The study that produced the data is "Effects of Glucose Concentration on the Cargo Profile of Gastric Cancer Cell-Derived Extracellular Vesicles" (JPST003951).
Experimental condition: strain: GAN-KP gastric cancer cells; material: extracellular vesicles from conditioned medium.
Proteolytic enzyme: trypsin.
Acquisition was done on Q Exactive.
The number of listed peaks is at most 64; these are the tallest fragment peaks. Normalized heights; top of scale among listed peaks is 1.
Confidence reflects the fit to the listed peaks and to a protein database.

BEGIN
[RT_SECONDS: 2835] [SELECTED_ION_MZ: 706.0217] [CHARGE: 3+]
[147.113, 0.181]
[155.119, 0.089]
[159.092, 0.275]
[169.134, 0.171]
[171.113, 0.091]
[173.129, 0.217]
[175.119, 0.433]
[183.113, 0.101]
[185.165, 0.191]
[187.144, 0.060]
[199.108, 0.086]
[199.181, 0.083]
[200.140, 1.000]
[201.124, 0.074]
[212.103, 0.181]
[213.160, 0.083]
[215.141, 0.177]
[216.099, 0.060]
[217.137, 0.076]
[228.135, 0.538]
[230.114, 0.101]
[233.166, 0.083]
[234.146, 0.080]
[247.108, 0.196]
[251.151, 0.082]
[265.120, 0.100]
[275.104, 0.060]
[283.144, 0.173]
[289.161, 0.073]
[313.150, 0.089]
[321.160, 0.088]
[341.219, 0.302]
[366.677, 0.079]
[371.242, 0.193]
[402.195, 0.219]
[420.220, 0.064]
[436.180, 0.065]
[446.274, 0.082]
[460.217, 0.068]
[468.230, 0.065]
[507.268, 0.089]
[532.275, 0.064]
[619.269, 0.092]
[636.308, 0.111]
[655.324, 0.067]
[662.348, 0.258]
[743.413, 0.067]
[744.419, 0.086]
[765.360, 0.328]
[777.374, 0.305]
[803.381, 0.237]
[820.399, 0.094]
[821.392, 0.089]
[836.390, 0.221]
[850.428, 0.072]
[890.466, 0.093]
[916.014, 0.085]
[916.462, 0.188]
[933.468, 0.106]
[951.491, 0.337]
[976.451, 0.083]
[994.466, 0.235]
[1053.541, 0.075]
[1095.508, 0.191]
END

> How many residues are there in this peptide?
18 amino acid residues.

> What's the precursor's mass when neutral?
2115.043 Da, where the mass equals 3 times (m/z − 1.00728).

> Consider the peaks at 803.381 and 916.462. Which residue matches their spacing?
Between the peaks lies a gap of 113.081, matching leucine or isoleucine (L/I), for which the residue mass is 113.084.

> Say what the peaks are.
175.119 -> y1, 446.274 -> y4, 662.348 -> y6, 777.374 -> y7, 890.466 -> y8, 1053.541 -> y9, 619.269 -> b5, 366.677 -> b6^2, 803.381 -> b7, 402.195 -> b7^2, 916.462 -> b8, 532.275 -> b9^2

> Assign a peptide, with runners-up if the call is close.
- DTQHHLAIFYLDSEASIR: 0.99